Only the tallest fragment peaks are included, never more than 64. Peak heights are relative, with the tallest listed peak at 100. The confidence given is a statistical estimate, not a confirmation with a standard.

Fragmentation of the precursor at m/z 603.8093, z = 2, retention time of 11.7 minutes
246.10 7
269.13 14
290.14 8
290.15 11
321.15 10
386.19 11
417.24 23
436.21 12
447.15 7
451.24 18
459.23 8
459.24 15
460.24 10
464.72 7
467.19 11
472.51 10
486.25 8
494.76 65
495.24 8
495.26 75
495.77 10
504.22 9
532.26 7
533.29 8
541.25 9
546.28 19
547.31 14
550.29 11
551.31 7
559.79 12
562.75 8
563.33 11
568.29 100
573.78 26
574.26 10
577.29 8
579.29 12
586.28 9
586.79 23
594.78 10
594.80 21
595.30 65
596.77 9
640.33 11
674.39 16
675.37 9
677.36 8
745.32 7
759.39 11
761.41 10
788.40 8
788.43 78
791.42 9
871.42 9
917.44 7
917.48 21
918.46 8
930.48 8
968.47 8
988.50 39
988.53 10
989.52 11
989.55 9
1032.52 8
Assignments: y3 at 417.24, y4 at 546.28, y5 at 674.39, y6 at 788.43, y7 at 917.48, y7++ at 459.24, y8 at 988.50, y8++ at 494.76, y9++ at 568.29, b3 at 290.15, b9 at 1032.52, y8-NH3++ at 486.25, y9-NH3++ at 559.79, p-H2O++ at 594.80, p-NH3++ at 595.30, y8++ isotope at 495.26
Best candidate: AFAENKEIQ[Deamidated]R (98%)
Modified residues: deamidation on Q9
Calculated monoisotopic mass: 1205.6041 Da
Cleavages seen: 8 of 9
Source protein: Anterior gradient 2, protein disulphide isomerase family member (AGR2, F1N3J3)
Location: 90-99
Taxon: Bos taurus
Precursor neutral mass: 1205.604 Da
Residues whose order the peaks leave open: I8-Q9

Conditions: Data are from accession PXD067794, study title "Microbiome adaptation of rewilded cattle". The sample was prepared from Bos taurus. The digestion used trypsin. Data acquired on timsTOF Pro.